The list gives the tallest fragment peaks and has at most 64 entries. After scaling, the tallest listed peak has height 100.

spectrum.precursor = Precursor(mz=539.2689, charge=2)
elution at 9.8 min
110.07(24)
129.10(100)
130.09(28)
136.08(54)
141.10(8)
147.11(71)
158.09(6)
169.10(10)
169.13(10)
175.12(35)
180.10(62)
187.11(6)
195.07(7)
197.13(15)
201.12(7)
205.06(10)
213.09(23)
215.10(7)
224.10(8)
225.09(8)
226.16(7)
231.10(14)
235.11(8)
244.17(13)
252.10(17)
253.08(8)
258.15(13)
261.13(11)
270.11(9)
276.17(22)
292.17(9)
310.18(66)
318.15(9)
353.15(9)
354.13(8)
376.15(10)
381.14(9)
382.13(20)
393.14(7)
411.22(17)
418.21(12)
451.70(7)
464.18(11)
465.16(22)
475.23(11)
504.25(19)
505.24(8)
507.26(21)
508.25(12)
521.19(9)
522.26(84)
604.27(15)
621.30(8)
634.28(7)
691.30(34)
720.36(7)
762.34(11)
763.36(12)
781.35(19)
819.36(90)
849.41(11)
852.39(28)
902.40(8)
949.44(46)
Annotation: y1-NH3 (158.09), y1 (175.12), b2 (226.16), y8^2 (475.23), y5 (634.28), y6 (781.35), y7 (852.39), y8 (949.44)
ID: KPAFEENSR (90%)
Modified residues: none
Calculated mass: 1076.5251 Da
Mass error: -1.7 ppm
Intensity explained: 12%
Backbone bonds with an ion: 5 of 8
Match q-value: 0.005
Neutral mass: 1076.523 Da
Order not fixed by the main ion series: E5-S8

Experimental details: Digestion was done with trypsin. Tandem mass spectra were obtained by HCD.